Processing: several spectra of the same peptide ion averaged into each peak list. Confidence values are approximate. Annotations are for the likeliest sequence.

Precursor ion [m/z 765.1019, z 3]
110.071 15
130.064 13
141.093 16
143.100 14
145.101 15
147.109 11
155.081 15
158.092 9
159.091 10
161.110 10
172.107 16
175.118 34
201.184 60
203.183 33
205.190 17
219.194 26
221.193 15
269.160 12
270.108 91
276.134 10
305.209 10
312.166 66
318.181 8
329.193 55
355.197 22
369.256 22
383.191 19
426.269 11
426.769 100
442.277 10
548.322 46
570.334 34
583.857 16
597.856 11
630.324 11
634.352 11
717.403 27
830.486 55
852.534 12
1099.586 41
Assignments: {"y1 +R": 175.118, "y3 +PG": 329.193, "y4 +L": 442.277, "y6 +GA": 570.334, "y7 +F": 717.403, "y8 +L": 830.486, "y11 +PGD": 1099.586, "b1(2+) +[iTRAQ8plex]-K[iTRAQ8plex]": 369.256, "b2 +D": 852.534, "b2(2+)": 426.769, "b4(2+) +WG": 548.322, "b5(2+) +V": 597.856, "y1-NH3": 158.092, "y3-NH3": 312.166, "internal-PG": 155.081, "internal-PGD": 270.108, "internal-FGA": 276.134, "internal-LFG": 318.181, "internal-PGDL": 383.191, "Imm-W": 159.091, "tag ion": 305.209}
Proposed peptide: [iTRAQ8plex]-K[iTRAQ8plex]DWGVPGDLFGALPGR (prob. 0.99)
Mods: an iTRAQ 8-plex tag on the N-terminus and an iTRAQ 8-plex tag on K1
Formula: C92[13C]14H165N27[15N]2O27
Species: Arabidopsis thaliana
Residues the ladder does not order: W3-G4, P6-D8, G11-A12, P14-G15

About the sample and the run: The sample under study is from Arabidopsis thaliana. The fragments were produced by HCD.